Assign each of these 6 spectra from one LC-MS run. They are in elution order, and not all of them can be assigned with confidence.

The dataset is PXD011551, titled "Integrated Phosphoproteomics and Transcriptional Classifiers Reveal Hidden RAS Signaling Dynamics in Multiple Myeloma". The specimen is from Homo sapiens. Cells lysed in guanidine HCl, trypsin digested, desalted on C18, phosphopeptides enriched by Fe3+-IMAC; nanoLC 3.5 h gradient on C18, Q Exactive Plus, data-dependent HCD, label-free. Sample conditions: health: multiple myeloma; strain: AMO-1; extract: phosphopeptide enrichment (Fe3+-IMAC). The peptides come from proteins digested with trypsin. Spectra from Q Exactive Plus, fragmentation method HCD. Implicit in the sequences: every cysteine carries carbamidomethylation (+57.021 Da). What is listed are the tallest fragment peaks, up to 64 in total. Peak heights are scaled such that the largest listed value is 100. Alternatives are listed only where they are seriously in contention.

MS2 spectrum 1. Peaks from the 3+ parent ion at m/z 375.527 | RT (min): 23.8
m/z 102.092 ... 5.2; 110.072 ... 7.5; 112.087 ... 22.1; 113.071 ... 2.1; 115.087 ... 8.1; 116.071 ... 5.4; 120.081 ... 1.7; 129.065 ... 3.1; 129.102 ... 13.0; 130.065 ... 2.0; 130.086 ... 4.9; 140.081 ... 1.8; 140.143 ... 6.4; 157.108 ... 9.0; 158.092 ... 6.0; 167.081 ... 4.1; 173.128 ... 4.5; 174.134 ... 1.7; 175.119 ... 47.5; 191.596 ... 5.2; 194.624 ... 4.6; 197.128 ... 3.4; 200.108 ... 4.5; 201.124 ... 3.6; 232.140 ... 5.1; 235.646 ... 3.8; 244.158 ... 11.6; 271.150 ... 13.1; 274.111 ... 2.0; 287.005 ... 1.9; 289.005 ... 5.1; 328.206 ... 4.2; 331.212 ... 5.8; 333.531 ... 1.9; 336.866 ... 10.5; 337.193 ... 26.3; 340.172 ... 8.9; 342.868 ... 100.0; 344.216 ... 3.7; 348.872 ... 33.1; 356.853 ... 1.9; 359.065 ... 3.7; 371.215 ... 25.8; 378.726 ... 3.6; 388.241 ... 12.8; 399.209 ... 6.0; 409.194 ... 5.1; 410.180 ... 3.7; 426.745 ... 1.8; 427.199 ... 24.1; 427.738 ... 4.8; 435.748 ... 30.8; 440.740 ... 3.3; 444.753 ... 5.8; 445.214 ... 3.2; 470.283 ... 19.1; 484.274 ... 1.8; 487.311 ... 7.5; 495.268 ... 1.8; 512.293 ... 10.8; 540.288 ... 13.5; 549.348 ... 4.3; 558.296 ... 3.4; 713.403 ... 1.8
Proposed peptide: RNS[+79.9663]SIVGRR [strong]
Elemental formula: C41H78N19O16P
Bond coverage: 5 of 8
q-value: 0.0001
What each peak is: 112.09 immonium R-NH3, 157.11 y1-H2O, 158.09 y1-NH3, 173.13 int. SI-CO, 175.12 y1, 194.62 y3 2+, 201.12 int. SI, 235.65 y4-NH3 2+, 244.16 y4 2+, 271.15 b2, 340.17 b3-H3PO4, 342.87 parent-H3PO4 3+, 344.22 y6 2+, 371.22 y3-NH3, 378.73 y7-H3PO4 2+, 388.24 y3, 426.75 b8-H3PO4 2+, 435.75 y8-H3PO4 2+, 470.28 y4-NH3, 487.31 y4, 540.29 b5-H3PO4

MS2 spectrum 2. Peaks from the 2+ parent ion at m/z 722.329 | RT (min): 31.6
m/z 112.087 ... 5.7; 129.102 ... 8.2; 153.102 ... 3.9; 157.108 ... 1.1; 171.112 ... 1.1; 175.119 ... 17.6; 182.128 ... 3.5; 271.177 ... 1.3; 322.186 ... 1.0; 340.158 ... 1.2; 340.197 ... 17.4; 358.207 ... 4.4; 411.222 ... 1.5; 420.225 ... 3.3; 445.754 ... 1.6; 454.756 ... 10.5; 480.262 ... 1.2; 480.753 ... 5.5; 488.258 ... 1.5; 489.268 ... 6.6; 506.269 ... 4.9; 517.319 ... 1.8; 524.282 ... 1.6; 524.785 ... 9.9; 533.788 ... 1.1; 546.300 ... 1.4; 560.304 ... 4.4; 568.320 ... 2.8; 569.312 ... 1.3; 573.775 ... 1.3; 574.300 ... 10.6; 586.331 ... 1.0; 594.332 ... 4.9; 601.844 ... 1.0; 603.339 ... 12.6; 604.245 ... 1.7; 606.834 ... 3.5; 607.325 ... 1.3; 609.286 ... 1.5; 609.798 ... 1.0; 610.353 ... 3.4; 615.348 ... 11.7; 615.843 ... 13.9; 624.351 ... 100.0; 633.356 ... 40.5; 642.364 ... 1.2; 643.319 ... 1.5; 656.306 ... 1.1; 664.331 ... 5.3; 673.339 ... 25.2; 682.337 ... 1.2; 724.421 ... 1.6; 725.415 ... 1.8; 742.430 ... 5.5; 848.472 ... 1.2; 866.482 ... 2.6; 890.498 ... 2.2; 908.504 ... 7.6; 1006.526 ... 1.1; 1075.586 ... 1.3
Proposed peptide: KAAS[+79.9663]PS[+79.9663]PQSVRR [very strong]
Elemental formula: C53H96N20O23P2
Bond coverage: 4 of 11
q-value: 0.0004
What each peak is: 112.09 immonium R-NH3, 157.11 y1-H2O, 175.12 y1, 182.13 b2-H2O, 271.18 b3, 340.20 b4-H3PO4, 454.76 y8-H3PO4 2+, 517.32 y4, 568.32 int. PQSVR, 573.78 y10-H3PO4 2+, 604.25 b6-H3PO4, 609.29 y11-H3PO4 2+, 673.34 parent-H3PO4 2+, 724.42 y6-H2O, 725.42 y6-NH3, 742.43 y6, 908.50 y8-H3PO4

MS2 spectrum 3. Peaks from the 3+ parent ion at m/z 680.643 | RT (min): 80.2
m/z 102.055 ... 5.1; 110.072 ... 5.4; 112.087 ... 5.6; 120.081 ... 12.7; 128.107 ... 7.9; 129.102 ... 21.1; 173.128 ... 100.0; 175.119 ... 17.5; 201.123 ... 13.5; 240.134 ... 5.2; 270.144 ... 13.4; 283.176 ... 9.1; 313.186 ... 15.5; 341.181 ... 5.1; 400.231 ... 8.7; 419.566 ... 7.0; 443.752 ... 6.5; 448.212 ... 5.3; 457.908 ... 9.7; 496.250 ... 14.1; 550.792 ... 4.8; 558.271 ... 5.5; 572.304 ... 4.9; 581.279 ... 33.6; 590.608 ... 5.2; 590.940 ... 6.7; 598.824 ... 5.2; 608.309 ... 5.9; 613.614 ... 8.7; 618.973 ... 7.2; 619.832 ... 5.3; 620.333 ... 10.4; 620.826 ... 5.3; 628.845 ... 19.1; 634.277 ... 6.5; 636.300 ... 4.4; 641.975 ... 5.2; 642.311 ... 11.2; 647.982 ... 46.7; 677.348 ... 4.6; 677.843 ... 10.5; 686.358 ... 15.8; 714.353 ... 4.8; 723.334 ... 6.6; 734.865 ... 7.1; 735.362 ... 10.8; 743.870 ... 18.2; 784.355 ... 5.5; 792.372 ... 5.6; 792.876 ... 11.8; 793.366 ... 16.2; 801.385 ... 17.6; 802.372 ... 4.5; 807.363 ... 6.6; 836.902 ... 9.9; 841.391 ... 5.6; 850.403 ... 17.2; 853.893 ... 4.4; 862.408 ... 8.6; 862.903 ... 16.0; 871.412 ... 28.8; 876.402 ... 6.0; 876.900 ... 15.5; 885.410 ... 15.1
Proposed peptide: SIS[+79.9663]ADDDLQESSRRPQR [very strong]
Elemental formula: C77H131N28O35P
Bond coverage: 10 of 16
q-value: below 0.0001
What each peak is: 102.06 immonium E, 112.09 immonium R-NH3, 173.13 a2, 175.12 y1, 201.12 b2, 270.14 b3-H3PO4, 341.18 b4-H3PO4, 400.23 y3, 443.75 y7 2+, 558.27 y14 3+, 572.30 y9 2+, 619.83 y10-H2O 2+, 620.33 y10-NH3 2+, 628.85 y10 2+, 647.98 parent-H3PO4 3+, 677.35 y11-H2O 2+, 677.84 y11-NH3 2+, 686.36 y11 2+, 734.87 y12-H2O 2+, 735.36 y12-NH3 2+, 743.87 y12 2+, 792.37 y13-H2O 2+, 792.88 y13-NH3 2+, 801.39 y13 2+, 836.90 y14 2+, 871.41 y15-H3PO4 2+

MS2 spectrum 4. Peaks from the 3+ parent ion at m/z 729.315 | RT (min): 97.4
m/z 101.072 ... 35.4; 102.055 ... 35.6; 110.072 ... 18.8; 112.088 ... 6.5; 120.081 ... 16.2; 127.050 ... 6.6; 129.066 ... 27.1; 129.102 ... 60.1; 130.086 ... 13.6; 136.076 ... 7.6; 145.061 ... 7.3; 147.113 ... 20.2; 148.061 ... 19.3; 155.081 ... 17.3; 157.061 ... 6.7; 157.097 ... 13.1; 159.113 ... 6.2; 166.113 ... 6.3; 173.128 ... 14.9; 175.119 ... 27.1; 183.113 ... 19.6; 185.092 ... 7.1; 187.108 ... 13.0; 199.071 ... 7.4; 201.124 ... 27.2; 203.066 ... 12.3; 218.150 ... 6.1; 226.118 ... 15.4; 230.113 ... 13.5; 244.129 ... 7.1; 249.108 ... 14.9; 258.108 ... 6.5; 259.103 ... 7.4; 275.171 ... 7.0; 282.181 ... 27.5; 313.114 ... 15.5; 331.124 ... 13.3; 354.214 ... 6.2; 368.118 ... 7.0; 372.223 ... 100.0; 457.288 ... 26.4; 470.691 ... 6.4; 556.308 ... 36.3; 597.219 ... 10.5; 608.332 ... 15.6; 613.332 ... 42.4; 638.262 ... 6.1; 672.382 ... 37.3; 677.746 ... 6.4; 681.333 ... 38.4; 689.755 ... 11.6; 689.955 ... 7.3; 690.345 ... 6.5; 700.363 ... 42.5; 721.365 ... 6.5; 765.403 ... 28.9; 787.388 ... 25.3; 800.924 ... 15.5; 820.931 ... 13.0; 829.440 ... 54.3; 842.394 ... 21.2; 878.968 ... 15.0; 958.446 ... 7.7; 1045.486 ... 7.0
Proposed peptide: LSVSSNDT[+79.9663]QESGNSSGPSPGAK [very weak]; or LSVSS[+79.9663]NDTQESGNSSGPSPGAK [very weak]; or LSVSSNDTQES[+79.9663]GNSSGPSPGAK [very weak]; or LSVS[+79.9663]SNDTQESGNSSGPSPGAK [very weak]
What each peak is (best match): 101.07 immonium Q, 102.06 immonium E, 129.10 y1-H2O, 130.09 y1-NH3, 147.11 y1, 173.13 a2, 183.11 b2-H2O, 201.12 b2, 218.15 y2, 226.12 int. PGA, 259.10 int. SGN, 275.17 y3, 282.18 b3-H2O, 354.21 y4-H2O, 372.22 y4, 556.31 y6, 613.33 y7, 700.36 y8, 787.39 y9, 1045.49 y12

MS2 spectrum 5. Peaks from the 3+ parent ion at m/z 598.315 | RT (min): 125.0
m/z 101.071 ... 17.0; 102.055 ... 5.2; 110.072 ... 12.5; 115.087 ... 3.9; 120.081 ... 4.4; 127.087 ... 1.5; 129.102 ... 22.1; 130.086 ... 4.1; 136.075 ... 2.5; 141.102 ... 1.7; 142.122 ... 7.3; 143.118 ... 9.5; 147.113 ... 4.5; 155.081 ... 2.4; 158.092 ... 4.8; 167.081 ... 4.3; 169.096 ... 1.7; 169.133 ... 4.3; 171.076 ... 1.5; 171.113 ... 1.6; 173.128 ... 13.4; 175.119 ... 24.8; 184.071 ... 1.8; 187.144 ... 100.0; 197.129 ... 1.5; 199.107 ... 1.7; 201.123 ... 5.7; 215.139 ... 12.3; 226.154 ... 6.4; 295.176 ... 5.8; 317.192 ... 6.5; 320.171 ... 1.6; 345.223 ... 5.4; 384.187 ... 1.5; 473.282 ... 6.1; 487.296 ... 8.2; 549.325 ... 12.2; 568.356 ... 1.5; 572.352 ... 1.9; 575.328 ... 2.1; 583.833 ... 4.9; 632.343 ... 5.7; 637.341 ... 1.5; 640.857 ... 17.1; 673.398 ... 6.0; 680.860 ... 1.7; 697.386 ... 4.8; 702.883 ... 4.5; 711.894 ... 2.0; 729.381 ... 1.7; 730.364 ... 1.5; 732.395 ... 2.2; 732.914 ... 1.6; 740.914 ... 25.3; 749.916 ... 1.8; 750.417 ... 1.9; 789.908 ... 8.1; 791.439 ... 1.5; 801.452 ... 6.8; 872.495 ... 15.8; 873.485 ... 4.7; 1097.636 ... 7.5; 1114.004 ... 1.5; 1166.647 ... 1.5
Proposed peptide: TISINS[+79.9663]PKAQTVQAVR [very strong]
Elemental formula: C73H130N23O27P
Bond coverage: 9 of 15
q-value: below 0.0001
What each peak is: 101.07 immonium Q, 143.12 int. AV-CO, 158.09 y1-NH3, 171.11 int. AV, 173.13 int. IS-CO, 175.12 y1, 187.14 a2, 197.13 b2-H2O, 201.12 int. IS, 215.14 b2, 226.15 int. PK, 345.22 y3, 473.28 y4, 549.33 y10 2+, 572.35 y5, 583.83 y11-H3PO4 2+, 640.86 y12-H3PO4 2+, 673.40 y6, 740.91 y14-H3PO4 2+, 789.91 y14 2+, 801.45 y7, 872.50 y8, 1097.64 y10

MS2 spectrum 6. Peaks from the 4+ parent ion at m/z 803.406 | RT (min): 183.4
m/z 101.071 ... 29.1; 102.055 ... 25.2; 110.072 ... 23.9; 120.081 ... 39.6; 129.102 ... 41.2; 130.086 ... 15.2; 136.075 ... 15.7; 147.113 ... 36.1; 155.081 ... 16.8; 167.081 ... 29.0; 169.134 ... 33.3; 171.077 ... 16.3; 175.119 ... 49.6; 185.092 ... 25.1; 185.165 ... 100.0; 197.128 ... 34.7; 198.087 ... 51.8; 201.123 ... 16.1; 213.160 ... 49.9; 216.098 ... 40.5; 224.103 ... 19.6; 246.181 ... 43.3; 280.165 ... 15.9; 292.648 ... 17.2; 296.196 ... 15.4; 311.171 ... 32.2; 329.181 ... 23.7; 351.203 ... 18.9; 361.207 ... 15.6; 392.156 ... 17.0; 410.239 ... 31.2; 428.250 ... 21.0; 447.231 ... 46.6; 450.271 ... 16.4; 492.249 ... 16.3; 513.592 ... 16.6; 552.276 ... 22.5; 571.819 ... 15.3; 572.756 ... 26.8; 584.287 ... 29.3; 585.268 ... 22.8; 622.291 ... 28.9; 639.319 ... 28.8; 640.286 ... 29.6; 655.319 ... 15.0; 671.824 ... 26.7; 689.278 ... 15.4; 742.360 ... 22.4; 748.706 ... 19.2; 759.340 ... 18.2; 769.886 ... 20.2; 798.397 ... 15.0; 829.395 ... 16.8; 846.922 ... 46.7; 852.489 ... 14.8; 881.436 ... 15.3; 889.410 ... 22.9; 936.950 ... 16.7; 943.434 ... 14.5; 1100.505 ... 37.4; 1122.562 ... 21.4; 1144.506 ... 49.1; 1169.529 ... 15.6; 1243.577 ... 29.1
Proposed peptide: LVNTLNTIPSLGQS[+79.9663]PGPVVVSNNSSAHGSQR [strong]
Elemental formula: C132H221N42O49P
Bond coverage: 15 of 30
What each peak is: 101.07 immonium Q, 110.07 immonium H, 155.08 int. PG, 167.08 int. PS-H2O, 169.13 int. PV-CO, 175.12 y1, 185.09 int. PS, 185.17 a2, 197.13 int. PV, 198.09 int. NT-H2O, 201.12 int. SL, 213.16 b2, 216.10 int. NT, 292.65 y5 2+, 296.20 int. PVV, 311.17 int. NTL-H2O, 329.18 int. NTL, 351.20 int. PGPV, 410.24 b4-H2O, 428.25 b4, 447.23 y4, 450.27 int. PGPVV, 513.59 y15 3+, 572.76 y11 2+, 584.29 y5, 622.29 y12 2+, 655.32 y6, 671.82 y13 2+, 742.36 y7, 769.89 y15 2+, 798.40 y16 2+, 829.40 y8, 846.92 y17 2+, 852.49 b8-NH3, 881.44 y18-H3PO4 2+, 943.43 y9, 1122.56 y23-H3PO4 2+, 1144.51 y11, 1243.58 y12